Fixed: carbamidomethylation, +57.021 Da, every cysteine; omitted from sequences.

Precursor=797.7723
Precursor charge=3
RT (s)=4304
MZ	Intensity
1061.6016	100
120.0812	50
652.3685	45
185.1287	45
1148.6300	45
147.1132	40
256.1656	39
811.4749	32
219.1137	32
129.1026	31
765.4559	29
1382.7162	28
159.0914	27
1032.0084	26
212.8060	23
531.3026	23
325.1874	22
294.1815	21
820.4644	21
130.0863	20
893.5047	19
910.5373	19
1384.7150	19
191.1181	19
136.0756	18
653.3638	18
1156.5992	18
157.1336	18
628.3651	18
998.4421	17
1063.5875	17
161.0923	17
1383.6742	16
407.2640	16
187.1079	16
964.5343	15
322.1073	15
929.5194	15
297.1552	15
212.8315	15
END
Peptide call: IAALQSAGVVVSM[Oxidation]SPAQLGSTIFK (very strong, 99%)
Modified residues: oxidation on M13
Calculated monoisotopic mass: 2390.2879 Da
Precursor error: +3.0 ppm
Share of listed intensity explained: 65%
Cleavages seen: 14 of 23
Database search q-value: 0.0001
Source protein: Succinate--CoA ligase [ADP/GDP-forming] subunit alpha, mitochondrial (suclg1, Q66I58)
Neutral mass: 2390.295 Da
Assigned peaks: {"imm. F": 120.08, "y1-H2O": 129.10, "y1-NH3": 130.09, "y1": 147.11, "a2": 157.13, "b2": 185.13, "int(VS)": 187.11, "b3": 256.17, "y2": 294.18, "int(PAQ)": 297.16, "int(SM[Oxidation]S)": 322.11, "y3": 407.26, "y10(2+)": 531.30, "y6": 652.37, "y7": 765.46, "b9": 811.47, "y8": 893.50, "b10": 910.54, "y9": 964.53, "y10": 1061.60, "y11": 1148.63, "y13": 1382.72}

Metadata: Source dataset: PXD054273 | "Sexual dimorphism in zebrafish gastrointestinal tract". The sample was taken from Danio rerio. Recorded for this sample: material: gastrointestinal tract. The digesting enzyme was trypsin. Instrument and fragmentation method: Q Exactive HF, HCD.